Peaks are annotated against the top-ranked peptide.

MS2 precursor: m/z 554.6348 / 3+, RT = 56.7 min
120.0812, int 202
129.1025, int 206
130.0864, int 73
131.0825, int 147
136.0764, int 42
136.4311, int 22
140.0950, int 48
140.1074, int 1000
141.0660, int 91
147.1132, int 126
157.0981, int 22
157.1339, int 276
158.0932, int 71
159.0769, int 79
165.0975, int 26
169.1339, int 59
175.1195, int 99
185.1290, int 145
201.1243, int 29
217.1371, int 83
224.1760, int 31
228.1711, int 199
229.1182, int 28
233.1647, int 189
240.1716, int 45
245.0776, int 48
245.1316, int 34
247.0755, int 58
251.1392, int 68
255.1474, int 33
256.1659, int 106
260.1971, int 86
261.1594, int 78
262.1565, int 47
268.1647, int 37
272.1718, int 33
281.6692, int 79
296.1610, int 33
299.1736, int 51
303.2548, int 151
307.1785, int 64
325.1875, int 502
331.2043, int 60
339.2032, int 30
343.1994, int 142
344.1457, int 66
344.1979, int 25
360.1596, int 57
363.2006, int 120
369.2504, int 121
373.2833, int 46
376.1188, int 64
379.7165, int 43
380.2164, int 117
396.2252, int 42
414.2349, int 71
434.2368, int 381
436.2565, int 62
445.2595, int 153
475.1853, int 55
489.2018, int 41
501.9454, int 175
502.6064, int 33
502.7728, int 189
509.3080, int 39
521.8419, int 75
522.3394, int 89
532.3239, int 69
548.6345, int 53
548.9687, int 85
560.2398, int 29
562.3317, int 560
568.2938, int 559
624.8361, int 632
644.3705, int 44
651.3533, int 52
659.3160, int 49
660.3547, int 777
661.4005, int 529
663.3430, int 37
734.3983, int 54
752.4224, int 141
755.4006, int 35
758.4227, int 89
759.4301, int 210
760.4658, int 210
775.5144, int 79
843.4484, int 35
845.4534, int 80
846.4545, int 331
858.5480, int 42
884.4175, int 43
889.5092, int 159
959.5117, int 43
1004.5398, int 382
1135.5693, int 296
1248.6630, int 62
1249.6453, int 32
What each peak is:
y1 +R: 175.12
y3 +TS: 363.20
y4 +A: 434.24
y5 +K: 562.33
y5++: 281.67
y6 +V: 661.40
y6++: 331.20
y7 +V: 760.47
y8 +E: 889.51
y8++: 445.26
y9 +D: 1004.54
y9++: 502.77
y10++ +M: 568.29
y11 +L: 1248.66
y11++: 624.84
y12++ +A: 660.35
y13++ +K[+56.0262]: 752.42
y13+++: 501.95
b2 +GT: 159.08
b3 +K[+56.0262]: 343.20
b4 +A: 414.23
y1-NH3: 158.09
y6-NH3: 644.37
y8-H2O++: 436.26
y12-H2O++: 651.35
b2-H2O: 141.07
b3-H2O: 325.19
b4-H2O: 396.23
b5-H2O: 509.31
b8-H2O: 884.42
a2: 131.08
precursor-H2O+++: 548.63
internal AL-CO: 157.13
internal AL: 185.13
internal EV-CO: 201.12
internal LM-CO: 217.14
internal VK: 228.17
internal EV: 229.12
internal DE: 245.08
internal LM: 245.13
internal MD: 247.08
internal K[+56.0262]A: 256.17
internal DEV: 344.15
internal LMD: 360.16
internal K[+56.0262]AL: 369.25
internal MDE: 376.12
internal MDEV: 475.19
internal LMDE: 489.20
precursor-H2O+++ isotope: 548.97
Candidate: GTK[+56.0262]ALMDEVVKATSR (confidence 90%)
PTMs: propionylation on K3; Calculated monoisotopic mass: 1660.8818 Da; Precursor mass error: +0.5 ppm; Intensity explained: 63%; Bonds covered: 12 of 14; Protein's organism: Homo sapiens; Neutral mass: 1660.883 Da; Residues the ladder does not order: G1-T2, T13-S14

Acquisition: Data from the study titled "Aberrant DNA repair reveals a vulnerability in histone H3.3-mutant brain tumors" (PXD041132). The biological source of the sample is Homo sapiens. Conditions of this sample: strain: U2OS; material: cells (histone gel bands from total extract). The peptides result from digestion with trypsin. Instrument and fragmentation method: Q Exactive HF, HCD.